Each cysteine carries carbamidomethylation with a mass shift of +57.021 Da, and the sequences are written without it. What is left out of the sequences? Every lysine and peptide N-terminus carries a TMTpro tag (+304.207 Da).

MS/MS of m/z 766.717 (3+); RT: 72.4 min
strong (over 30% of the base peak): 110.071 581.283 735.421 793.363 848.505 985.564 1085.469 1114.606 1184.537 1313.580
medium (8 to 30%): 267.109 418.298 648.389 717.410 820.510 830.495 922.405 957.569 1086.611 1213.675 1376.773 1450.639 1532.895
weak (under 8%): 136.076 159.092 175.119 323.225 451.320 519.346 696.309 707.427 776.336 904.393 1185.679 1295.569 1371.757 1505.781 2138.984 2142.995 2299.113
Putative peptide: LTESLHEVYEPDWYGR (99%)
Modifications: only the fixed ones
Theoretical neutral mass: 2297.1289 Da
Intensity explained: 91%
Bonds covered: 13 of 15
Precursor neutral mass: 2297.129 Da
Residues whose order the peaks leave open: W13-G15
Explained peaks: imm. H 110.07 | imm. Y 136.08 | imm. W 159.09 | y1 175.12 | internal HE 267.11 | b1 418.30 | b2 519.35 | y4 581.28 | b3 648.39 | y5 696.31 | a4 707.43 | b4-H2O 717.41 | b4 735.42 | y6-NH3 776.34 | y6 793.36 | a5 820.51 | b5-H2O 830.50 | b5 848.51 | y7-H2O 904.39 | y7 922.41 | a6 957.57 | b6 985.56 | y8 1085.47 | a7 1086.61 | b7 1114.61 | y9 1184.54 | a8 1185.68 | b8 1213.68 | y10-H2O 1295.57 | y10 1313.58 | y11 1450.64 | b10 1505.78

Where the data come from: Sample species: Rattus norvegicus. Conditions of this sample: material: hippocampus; time: young adult (8 weeks old at start); tmt mix: ethanol gavage and water gavage rats; fraction: 18. Digestion of the proteins employed trypsin. The measurements were made on Q Exactive HF.